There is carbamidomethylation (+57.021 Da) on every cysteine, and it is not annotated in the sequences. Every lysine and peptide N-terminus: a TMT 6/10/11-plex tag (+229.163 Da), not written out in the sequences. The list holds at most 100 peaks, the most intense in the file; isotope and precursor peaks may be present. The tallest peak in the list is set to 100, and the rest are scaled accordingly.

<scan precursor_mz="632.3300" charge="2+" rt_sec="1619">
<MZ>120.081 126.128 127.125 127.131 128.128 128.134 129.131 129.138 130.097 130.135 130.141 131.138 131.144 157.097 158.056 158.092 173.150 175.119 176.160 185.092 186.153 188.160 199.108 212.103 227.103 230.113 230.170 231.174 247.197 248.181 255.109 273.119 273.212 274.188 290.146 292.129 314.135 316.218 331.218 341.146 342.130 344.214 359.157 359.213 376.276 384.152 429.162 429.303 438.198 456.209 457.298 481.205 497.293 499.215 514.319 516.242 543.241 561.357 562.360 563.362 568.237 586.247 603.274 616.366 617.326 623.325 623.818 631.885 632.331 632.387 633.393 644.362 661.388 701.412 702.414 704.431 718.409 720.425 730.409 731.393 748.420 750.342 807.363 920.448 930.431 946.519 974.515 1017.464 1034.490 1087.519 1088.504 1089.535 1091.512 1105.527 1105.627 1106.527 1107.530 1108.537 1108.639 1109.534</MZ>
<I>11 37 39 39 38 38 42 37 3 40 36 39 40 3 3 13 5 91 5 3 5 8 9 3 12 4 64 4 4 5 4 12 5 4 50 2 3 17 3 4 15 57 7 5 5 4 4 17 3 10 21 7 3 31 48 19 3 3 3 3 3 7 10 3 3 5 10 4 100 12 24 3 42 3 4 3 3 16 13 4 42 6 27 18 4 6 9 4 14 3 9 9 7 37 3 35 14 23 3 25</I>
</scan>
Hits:
#1 NLGFSPEDR | 99%
PTMs: only the fixed ones; Elemental formula: C52[13C]4H87N14[15N]O18; Monoisotopic mass: 1262.6458 Da; Precursor error: -0.3 ppm; Share of listed intensity explained: 79%; Bond coverage: 7 of 8; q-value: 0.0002
Marked peaks: 120.08 = immonium F; 126.13 = reporter; 127.13 = reporter; 127.13 = reporter; 128.13 = reporter; 128.13 = reporter; 129.13 = reporter; 129.14 = reporter; 130.14 = reporter; 130.14 = reporter; 131.14 = reporter; 131.14 = reporter; 157.10 = int. SP-CO; 158.09 = y1-NH3; 175.12 = y1; 185.09 = int. SP; 199.11 = int. PE-CO; 227.10 = int. PE; 230.17 = tag ion; 231.17 = tag ion M+1; 273.12 = y2-NH3; 290.15 = y2; 292.13 = int. GFS; 314.14 = int. SPE; 316.22 = a1; 342.13 = int. PED; 344.21 = b1; 429.16 = int. SPED; 429.30 = a2; 457.30 = b2; 497.29 = b3-NH3; 499.22 = y4-NH3; 514.32 = b3; 516.24 = y4; 586.25 = y5-NH3; 603.27 = y5; 623.33 = p-H2O++; 623.82 = p-NH3++; 632.33 = p++; 633.39 = a4; 644.36 = b4-NH3; 661.39 = b4; 720.43 = a5; 730.41 = b5-H2O; 731.39 = b5-NH3; 748.42 = b5; 750.34 = y6; 807.36 = y7; 920.45 = y8; 946.52 = a7; 974.52 = b7; 1089.54 = b8

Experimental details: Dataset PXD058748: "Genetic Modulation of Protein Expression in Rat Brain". Sample species: Rattus norvegicus. Proteolytic enzyme: trypsin. For these measurements the instrument was Orbitrap Fusion and fragmentation was done by HCD.